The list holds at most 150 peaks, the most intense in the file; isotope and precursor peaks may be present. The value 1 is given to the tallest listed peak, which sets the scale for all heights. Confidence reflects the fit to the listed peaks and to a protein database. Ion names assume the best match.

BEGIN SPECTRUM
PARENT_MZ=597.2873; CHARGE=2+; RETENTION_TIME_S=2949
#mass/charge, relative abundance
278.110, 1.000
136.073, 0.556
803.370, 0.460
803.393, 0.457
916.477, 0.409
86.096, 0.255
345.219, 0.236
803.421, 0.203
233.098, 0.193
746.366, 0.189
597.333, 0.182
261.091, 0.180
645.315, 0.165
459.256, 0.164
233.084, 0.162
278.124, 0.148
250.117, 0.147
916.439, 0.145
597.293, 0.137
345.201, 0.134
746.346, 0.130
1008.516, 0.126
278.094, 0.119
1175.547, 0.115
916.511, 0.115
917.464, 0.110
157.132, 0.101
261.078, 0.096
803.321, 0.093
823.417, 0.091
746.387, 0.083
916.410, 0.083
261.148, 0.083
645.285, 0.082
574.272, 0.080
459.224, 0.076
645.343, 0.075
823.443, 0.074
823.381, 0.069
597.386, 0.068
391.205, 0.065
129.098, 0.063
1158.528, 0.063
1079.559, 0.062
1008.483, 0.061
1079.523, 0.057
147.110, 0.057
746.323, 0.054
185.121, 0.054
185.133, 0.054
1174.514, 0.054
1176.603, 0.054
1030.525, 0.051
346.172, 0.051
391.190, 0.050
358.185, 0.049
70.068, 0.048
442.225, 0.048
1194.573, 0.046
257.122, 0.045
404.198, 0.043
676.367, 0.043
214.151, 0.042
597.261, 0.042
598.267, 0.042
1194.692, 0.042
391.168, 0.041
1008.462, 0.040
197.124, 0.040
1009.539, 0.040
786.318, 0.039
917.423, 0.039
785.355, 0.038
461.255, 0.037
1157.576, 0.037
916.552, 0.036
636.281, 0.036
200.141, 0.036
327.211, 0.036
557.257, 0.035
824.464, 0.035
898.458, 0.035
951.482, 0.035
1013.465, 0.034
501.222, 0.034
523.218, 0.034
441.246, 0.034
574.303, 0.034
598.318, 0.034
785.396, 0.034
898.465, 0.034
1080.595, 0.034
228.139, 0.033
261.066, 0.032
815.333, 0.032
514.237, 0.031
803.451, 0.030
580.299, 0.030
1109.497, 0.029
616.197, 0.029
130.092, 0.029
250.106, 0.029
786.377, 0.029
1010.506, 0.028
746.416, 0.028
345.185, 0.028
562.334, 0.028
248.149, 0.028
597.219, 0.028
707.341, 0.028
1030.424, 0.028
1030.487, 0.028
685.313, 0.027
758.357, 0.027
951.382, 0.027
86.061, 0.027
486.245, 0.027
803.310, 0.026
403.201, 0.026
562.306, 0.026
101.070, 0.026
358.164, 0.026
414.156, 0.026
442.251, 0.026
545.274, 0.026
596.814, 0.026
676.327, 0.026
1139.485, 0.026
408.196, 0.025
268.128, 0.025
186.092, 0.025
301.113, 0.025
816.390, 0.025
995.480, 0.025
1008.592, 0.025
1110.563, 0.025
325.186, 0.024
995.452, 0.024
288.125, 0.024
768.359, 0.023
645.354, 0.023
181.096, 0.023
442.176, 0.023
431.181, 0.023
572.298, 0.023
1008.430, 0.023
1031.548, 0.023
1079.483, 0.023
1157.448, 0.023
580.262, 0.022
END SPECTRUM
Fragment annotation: 70.068 (imm P) | 86.096 (imm L/I) | 136.073 (imm Y) | 147.110 (y1) | 250.117 (a2) | 261.091 (b2-NH3) | 278.110 (b2) | 301.113 (internal-ADN) | 327.211 (y3-H2O) | 345.219 (y3) | 391.205 (b3) | 431.181 (b4-NH3) | 441.246 (y4-H2O) | 442.225 (y4-NH3) | 459.256 (y4) | 557.257 (y5-NH3) | 574.272 (y5) | 597.293 (parent^2) | 645.315 (y6) | 746.366 (y7) | 785.396 (y8-H2O) | 786.377 (y8-NH3) | 803.393 (y8) | 898.465 (y9-H2O) | 916.477 (y9) | 1013.465 (y10-NH3) | 1030.424 (b10-NH3) | 1030.525 (y10)
ID: YNLGTADNPTK - near certain
Modifications: none
Formula: C51H80N14O19
Precursor mass error: -10.4 ppm
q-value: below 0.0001
Organism: Limosilactobacillus reuteri
Another precursor seems to contribute: IAGQFNTTVNK (2+), giving 676.367 (y6) | 951.482 (y8) | 1008.516 (y9) | 1079.559 (y10)

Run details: Protease for the digest: trypsin. The mass spectrometer was TripleTOF 5600.